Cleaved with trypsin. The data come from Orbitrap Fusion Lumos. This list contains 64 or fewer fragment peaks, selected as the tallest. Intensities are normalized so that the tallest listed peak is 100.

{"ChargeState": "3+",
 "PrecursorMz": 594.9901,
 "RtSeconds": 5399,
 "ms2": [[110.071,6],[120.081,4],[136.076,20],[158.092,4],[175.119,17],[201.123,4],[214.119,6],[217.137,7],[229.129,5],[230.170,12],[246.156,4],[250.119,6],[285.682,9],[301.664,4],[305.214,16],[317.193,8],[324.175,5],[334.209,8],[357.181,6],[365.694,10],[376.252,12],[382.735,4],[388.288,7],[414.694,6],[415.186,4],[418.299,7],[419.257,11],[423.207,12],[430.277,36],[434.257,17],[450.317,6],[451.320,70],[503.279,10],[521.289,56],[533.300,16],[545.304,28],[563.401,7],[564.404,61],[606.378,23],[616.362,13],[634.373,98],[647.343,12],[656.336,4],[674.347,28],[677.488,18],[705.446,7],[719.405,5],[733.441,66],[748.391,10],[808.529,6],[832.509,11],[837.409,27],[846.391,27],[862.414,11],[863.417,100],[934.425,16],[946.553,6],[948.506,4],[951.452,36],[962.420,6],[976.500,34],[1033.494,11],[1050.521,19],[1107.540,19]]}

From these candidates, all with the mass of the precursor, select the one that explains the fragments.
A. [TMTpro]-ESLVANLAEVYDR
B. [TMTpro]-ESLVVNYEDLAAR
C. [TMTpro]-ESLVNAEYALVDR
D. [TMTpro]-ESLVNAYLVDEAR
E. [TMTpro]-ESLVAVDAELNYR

B, peptide [TMTpro]-ESLVVNYEDLAAR.

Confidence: almost certain
Ions assigned:
* 136.076 = Imm-Y
* 158.092 = y1-17
* 175.119 = y1
* 201.123 = int. SL
* 214.119 = int. VN
* 229.129 = y2-17
* 246.156 = y2
* 305.214 = tag ion
* 317.193 = y3
* 430.277 = y4
* 434.257 = b1
* 503.279 = b2-18
* 521.289 = b2
* 545.304 = y5
* 606.378 = a3
* 616.362 = b3-18
* 634.373 = b3
* 656.336 = y6-18
* 674.347 = y6
* 705.446 = a4
* 733.441 = b4
* 832.509 = b5
* 837.409 = y7
* 934.425 = y8-17
* 946.553 = b6
* 951.452 = y8
* 1033.494 = y9-17
* 1050.521 = y9